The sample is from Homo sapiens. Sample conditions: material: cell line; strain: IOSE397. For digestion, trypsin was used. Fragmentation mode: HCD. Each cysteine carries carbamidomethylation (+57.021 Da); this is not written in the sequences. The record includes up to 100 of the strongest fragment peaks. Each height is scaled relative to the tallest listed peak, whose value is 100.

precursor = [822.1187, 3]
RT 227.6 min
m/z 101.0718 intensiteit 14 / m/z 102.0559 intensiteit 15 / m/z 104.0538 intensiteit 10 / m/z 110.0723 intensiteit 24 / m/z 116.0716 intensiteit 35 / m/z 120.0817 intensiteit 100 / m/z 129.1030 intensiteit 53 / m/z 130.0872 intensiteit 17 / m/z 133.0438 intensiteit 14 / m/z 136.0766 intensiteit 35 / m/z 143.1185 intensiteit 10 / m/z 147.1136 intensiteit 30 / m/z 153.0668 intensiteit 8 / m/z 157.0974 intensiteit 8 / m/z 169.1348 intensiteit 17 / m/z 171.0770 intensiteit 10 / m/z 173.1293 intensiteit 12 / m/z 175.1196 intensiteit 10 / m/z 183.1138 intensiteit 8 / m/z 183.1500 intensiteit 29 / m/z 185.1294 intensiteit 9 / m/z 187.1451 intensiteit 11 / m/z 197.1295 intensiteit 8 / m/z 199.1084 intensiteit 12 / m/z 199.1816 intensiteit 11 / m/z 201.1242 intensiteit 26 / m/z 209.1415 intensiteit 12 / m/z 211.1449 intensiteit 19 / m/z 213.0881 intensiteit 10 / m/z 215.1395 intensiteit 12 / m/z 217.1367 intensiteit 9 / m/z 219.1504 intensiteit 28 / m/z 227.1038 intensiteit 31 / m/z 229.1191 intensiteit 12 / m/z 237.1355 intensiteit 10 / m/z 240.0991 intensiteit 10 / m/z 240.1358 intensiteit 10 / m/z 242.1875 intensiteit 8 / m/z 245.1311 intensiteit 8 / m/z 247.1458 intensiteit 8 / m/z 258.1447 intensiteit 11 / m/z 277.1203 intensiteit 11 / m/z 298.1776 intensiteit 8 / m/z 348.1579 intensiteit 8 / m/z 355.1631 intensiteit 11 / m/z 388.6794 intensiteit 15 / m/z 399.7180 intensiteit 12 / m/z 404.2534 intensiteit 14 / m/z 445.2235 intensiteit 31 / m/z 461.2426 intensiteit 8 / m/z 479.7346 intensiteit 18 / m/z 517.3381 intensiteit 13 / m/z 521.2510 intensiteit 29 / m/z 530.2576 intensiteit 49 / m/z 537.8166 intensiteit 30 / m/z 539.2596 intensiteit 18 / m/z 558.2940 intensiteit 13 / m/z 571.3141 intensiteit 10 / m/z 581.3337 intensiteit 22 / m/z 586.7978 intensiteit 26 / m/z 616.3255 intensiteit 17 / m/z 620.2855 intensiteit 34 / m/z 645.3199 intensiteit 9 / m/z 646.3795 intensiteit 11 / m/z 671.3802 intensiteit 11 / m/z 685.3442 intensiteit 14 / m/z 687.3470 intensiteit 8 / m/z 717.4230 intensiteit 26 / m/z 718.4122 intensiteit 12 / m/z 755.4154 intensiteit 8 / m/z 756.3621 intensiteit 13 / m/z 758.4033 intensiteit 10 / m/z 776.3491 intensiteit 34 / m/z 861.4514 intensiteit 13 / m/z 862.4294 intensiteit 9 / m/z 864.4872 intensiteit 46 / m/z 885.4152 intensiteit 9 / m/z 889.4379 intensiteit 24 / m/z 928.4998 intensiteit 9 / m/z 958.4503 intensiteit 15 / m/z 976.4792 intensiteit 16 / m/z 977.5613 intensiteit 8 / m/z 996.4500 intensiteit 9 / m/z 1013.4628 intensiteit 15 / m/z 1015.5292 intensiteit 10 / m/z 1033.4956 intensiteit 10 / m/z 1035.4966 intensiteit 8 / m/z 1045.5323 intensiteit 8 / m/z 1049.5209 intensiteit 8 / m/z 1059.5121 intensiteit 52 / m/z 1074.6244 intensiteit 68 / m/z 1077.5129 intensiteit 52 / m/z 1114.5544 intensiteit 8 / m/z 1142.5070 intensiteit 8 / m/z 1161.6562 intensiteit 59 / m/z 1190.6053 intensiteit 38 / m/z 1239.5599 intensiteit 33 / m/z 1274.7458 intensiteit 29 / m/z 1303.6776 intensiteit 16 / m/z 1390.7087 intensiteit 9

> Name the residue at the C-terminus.
It is lysine (K).

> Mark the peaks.
y1 (147.1136) | y3 (404.2534) | y4 (517.3381) | y5 (646.3795) | y6 (717.4230) | y7 (864.4872) | y8 (977.5613) | y9 (1074.6244) | y9++ (537.8166) | y10 (1161.6562) | y10++ (581.3337) | y11 (1274.7458) | b5 (616.3255) | b6 (776.3491) | b6++ (388.6794) | b7 (889.4379) | b7++ (445.2235) | b8 (976.4792) | b9 (1077.5129) | b9++ (539.2596) | b10 (1190.6053) | b11 (1303.6776) | b12 (1390.7087) | y1-H2O (129.1030) | y1-NH3 (130.0872) | y2-H2O (258.1447) | b2-NH3 (237.1355) | b8-H2O (958.4503) | b8-H2O++ (479.7346) | b9-H2O (1059.5121) | b9-H2O++ (530.2576) | b10-H2O++ (586.7978) | b12-NH3++ (687.3470) | a9 (1049.5209) | LS-CO internal (173.1293) | LS-H2O internal (183.1138) | PL-CO internal (183.1500) | TI-CO internal (187.1451) | TI-H2O internal (197.1295) | LS internal (201.1242) | PL internal (211.1449) | TI internal (215.1395) | PF-CO internal (217.1367) | LK internal (242.1875) | PF internal (245.1311) | ISP internal (298.1776) | FAE internal (348.1579) | LFAE internal (461.2426) | PLFAE internal (558.2940) | PLFAEL internal (671.3802) | imm. Q (101.0718) | imm. E (102.0559) | imm. F (120.0817) | imm. C(cam) (133.0438)

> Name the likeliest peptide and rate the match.
RPFSQCLSTIISPLFAELKEK
Chance of being right: 99%
Competing matches: -

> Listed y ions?
y1, y3, y4, y5, y6, y7, y8, y9, y10 and y11.

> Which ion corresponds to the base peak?
The peak at m/z 120.0817 is assigned to imm. F, which represents the immonium ion of phenylalanine.

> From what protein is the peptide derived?
Serine/threonine-protein kinase 24 (STK24, Q9Y6E0), residues 370 to 390.